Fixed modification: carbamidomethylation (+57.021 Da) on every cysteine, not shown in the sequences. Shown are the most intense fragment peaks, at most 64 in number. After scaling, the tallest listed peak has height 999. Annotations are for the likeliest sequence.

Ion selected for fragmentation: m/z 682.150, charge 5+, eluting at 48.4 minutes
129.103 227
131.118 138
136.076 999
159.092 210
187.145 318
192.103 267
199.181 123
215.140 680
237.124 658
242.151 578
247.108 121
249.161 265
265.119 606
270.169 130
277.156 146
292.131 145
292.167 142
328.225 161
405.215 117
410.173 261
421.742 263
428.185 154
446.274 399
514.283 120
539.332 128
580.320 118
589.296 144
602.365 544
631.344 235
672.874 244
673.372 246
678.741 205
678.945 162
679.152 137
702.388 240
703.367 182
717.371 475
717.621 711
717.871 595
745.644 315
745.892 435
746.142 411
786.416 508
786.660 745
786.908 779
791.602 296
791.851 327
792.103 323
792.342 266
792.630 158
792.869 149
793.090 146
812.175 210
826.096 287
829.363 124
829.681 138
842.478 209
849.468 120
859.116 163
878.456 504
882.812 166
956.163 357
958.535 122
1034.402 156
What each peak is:
842.478 y8
421.742 y8²⁺
514.283 y11²⁺ +GGA
580.320 y18³⁺
826.096 y25³⁺
859.116 y26³⁺ +V
956.163 y29³⁺ +GYA
265.119 b2 +YT
428.185 b3 +Y
129.103 y1-H2O
247.108 b2-H2O
410.173 b3-H2O
237.124 a2
678.741 precursor-NH3⁵⁺
292.131 int. GYA
405.215 int. LGYA
136.076 Imm-Y
678.945 precursor-NH3⁵⁺ 13C
Top hit: YTYLGYAVTAGHFSHPSTIDVVGGAPQDKGIGK, 0.90
Modifications: none
Chemical formula: C155H232N40O47
Calculated mass: 3405.6994 Da
Species: Homo sapiens

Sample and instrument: Organism(s): Homo sapiens. Proteolysis: trypsin. Peptides were fragmented with HCD.